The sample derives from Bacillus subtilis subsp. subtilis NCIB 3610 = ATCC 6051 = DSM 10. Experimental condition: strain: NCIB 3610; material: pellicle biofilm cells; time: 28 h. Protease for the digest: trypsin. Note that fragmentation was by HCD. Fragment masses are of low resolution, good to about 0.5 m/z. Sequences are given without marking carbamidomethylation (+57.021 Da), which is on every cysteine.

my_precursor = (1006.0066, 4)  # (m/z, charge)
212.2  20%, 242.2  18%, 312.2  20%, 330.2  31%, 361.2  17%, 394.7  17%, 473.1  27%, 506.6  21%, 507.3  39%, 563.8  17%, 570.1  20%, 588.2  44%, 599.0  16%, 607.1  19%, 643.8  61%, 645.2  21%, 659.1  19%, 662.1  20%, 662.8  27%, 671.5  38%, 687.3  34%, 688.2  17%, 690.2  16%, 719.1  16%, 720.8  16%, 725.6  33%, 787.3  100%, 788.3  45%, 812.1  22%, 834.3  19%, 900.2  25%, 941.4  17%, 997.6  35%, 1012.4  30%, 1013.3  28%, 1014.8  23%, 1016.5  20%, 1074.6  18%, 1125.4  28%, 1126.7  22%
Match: LGPYHMIEALSEVPIFDDVFLSVYPNSSLPSLEEGR
Confidence: 0.90
Next best: -
Mods: none | Chemical formula: C184H278N42O57S | Precursor error: +2.6 ppm | Cleavages seen: 9 of 35 | Source protein: Bifunctional homocysteine S-methyltransferase/5,10-methylenetetrahydrofolate reductase (yitJ, O06745) | Location: 202-237 | Taxon: Bacillus subtilis | Residues whose order the peaks leave open: L1-I7, S11-E12, P14-D18, V19-L29, S31-R36
Peak identities: 473.1 (y4-NH3); 506.6 (b9 2+); 671.5 (b12 2+); 690.2 (y6); 720.8 (b13 2+); 787.3 (y7); 788.3 (y7 isotope); 812.1 (b7); 941.4 (b8); 997.6 (y18 2+); 1012.4 (b9); 1014.8 (b18 2+); 1125.4 (b10)